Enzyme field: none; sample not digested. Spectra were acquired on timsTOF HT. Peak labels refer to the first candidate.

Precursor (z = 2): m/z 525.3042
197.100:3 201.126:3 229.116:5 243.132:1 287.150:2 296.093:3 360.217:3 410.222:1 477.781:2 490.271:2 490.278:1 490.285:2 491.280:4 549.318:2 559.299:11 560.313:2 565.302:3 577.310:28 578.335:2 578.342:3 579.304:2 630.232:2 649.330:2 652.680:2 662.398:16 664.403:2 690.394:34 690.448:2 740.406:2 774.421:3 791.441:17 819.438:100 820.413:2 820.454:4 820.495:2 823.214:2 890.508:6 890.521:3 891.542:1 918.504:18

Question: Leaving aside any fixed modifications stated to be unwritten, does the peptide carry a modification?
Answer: The answer is no.

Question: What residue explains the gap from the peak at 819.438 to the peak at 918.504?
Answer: For a gap of 99.066, the match is valine (V), with residue mass 99.068.

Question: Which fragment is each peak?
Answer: 360.217: y3 +EVL, 490.278: b4, 577.310: b5 +S, 690.394: b6 +I, 819.438: b7 +E, 410.222: b7(2+), 918.504: b8 +V, 559.299: b5-H2O, 549.318: a5, 662.398: a6, 791.441: a7, 890.508: a8

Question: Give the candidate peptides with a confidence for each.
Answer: RGLYSIEVL (probable)

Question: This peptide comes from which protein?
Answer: Nucleolar protein 11 (Nol11, Q8BJW5), residues 712 to 720.